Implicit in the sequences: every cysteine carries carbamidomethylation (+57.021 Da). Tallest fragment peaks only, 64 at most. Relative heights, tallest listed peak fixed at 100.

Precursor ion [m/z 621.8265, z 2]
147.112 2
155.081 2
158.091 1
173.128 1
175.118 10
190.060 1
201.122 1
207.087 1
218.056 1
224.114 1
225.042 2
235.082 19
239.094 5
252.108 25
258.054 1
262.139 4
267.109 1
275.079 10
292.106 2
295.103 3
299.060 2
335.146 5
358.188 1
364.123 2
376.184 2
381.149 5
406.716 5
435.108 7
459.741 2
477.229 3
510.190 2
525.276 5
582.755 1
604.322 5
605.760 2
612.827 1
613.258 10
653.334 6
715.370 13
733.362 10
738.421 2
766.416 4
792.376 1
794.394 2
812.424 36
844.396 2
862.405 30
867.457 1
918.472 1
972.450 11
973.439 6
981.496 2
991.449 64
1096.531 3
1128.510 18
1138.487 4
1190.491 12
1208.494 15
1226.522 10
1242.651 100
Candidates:
* [+26.0157]-RQVDQLTNDK, 0.35
Observed mass: 1241.638 Da
Fragment matches:
147.112 2 y1
155.081 2 unassigned
158.091 1 unassigned
173.128 1 unassigned
175.118 10 unassigned
190.060 1 unassigned
201.122 1 unassigned
207.087 1 unassigned
218.056 1 unassigned
224.114 1 unassigned
225.042 2 unassigned
235.082 19 unassigned
239.094 5 unassigned
252.108 25 unassigned
258.054 1 unassigned
262.139 4 y2
267.109 1 unassigned
275.079 10 unassigned
292.106 2 unassigned
295.103 3 unassigned
299.060 2 unassigned
335.146 5 unassigned
358.188 1 unassigned
364.123 2 unassigned
376.184 2 y3
381.149 5 unassigned
406.716 5 unassigned
435.108 7 unassigned
459.741 2 unassigned
477.229 3 y4
510.190 2 unassigned
525.276 5 b4
582.755 1 unassigned
604.322 5 unassigned
605.760 2 unassigned
612.827 1 unassigned
613.258 10 unassigned
653.334 6 b5
715.370 13 unassigned
733.362 10 unassigned
738.421 2 a6
766.416 4 b6
792.376 1 unassigned
794.394 2 unassigned
812.424 36 unassigned
844.396 2 unassigned
862.405 30 unassigned
867.457 1 b7
918.472 1 unassigned
972.450 11 unassigned
973.439 6 unassigned
981.496 2 unassigned
991.449 64 unassigned
1096.531 3 b9
1128.510 18 unassigned
1138.487 4 unassigned
1190.491 12 unassigned
1208.494 15 unassigned
1226.522 10 unassigned
1242.651 100 unassigned

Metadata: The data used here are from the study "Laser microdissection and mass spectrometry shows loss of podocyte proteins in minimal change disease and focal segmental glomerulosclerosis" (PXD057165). The origin of the sample is Homo sapiens. Sample conditions: material: kidney glomeruli (laser-microdissected, FFPE biopsy); clinical group: membranous nephropathy. Proteins were subjected to digestion with trypsin. The instrument was Q Exactive.